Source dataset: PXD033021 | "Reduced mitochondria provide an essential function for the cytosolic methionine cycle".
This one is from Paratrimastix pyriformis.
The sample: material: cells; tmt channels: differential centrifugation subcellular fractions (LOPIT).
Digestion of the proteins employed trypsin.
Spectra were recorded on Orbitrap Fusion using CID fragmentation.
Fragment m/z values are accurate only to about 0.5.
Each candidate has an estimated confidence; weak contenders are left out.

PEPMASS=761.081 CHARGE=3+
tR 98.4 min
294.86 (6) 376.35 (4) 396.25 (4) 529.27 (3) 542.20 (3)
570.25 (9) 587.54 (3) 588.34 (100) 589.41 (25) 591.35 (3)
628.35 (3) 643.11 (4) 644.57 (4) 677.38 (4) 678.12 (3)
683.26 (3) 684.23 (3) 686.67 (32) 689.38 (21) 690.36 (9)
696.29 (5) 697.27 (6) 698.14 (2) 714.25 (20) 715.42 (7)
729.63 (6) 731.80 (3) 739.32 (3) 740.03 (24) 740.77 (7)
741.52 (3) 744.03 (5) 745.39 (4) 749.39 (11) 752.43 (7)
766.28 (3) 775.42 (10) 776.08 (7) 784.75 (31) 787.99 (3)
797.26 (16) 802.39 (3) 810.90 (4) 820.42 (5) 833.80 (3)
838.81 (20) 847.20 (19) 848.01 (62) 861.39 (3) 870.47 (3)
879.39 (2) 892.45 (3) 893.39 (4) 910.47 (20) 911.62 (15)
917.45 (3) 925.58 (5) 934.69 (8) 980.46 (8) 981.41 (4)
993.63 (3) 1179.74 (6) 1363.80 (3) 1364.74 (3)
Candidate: NVTVQTAPVPGSAAADLTPDK[TMT6plex], probability 99%
PTMs: a TMT 6/10/11-plex tag on K21 | Formula: C96[13C]4H166N25[15N]O34 | Calculated mass: 2280.2164 Da | Bond coverage: 9 of 20 | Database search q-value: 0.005 | Order not shown by the fragments: N1-V4, T6-A7, P8-V9, P10-A15, P19-D20
Peak labels: 588.34 y3, 686.67 y12^2+, 784.75 y14^2+, 589.41 y3 iso1, 689.38 y4, 838.81 b18-18^2+ or b18-17^2+, 910.47 b9, 714.25 b7, 847.20 b18^2+, 797.26 b17^2+, 775.42 y14-18^2+, 570.25 y3-18, 690.36 y4 iso1, 934.69 y17^2+, 715.42 b7 iso1, 696.29 b7-18, 376.35 y1, 396.25 b4-18, 870.47 y16^2+, 892.45 b9-18, 1364.74 b15, 917.45 y6, 542.20 b5, 802.39 y5